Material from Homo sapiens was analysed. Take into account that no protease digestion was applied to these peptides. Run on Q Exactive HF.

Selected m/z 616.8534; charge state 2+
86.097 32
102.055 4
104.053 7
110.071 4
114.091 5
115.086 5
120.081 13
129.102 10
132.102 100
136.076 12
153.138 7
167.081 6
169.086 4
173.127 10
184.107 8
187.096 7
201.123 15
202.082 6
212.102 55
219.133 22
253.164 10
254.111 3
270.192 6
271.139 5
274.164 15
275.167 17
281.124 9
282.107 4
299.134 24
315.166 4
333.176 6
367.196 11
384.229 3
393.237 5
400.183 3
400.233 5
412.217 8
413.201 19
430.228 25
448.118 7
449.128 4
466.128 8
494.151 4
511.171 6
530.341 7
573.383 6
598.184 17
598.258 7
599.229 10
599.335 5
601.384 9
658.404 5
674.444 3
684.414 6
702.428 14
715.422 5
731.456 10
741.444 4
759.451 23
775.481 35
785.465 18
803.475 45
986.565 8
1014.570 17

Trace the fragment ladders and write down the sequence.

With a charge of 2+, the precursor at m/z 616.8534 amounts to 1231.692 Da as a neutral molecule.

The y ladder begins at 19.018 (water plus a proton) and is read from the C-terminus:
y1 132.102: +113.084 = L/I
y2 219.133: +87.031 = S
y3 333.176: +114.043 = N
y4 430.228: +97.052 = P
From the final y ion to the whole peptide (MH+): 802.47 = an unassigned stretch

b series, read from the N-terminus, starting from a proton (1.007):
b2 270.192: +269.185 = perhaps L/I + R (order unknown)
b4 530.341: +260.149 = perhaps F + L/I (order unknown)
b5 601.384: +71.043 = A
b6 702.428: +101.044 = T
b7 803.475: +101.047 = T
b9 1014.570: +211.095 = perhaps N + P (order unknown)
Gap from the last b ion to MH+ - H2O: 200.12 = perhaps L/I + S, or T + V (order unknown)

Together the steps give <gap 269.185><gap 260.149>ATTPNSL, with each open stretch written as its mass. L stands for leucine or isoleucine, which have the same mass.

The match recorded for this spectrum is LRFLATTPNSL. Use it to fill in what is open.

The gap of 269.185 is LR, calculated 269.185.
The gap of 260.149 is FL, calculated 260.152.
Its calculated mass is 1231.692 Da, and the precursor gives 1231.692.

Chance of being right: 99%
Interpreted peaks: {"y1": 132.102, "int(PN)": 212.102, "b7": 803.475, "a7": 775.481, "imm. L/I": 86.097, "y4": 430.228, "int(PNS)": 299.134, "y2": 219.133, "y4-NH3": 413.201, "b7-H2O": 785.465, "b9": 1014.570, "y2-H2O": 201.123, "b6": 702.428, "imm. F": 120.081, "b2-NH3": 253.164, "int(PNS-H2O)": 281.124, "b5": 601.384, "int(PN-CO)": 184.107, "y4-H2O": 412.217, "b4": 530.341, "y3": 333.176, "b6-H2O": 684.414, "int(NS)": 202.082, "b2": 270.192, "a5": 573.383, "y1-H2O": 114.091, "b3-NH3": 400.233, "b7-H2O++": 393.237, "y3-H2O": 315.166, "int(TPNS)": 400.183}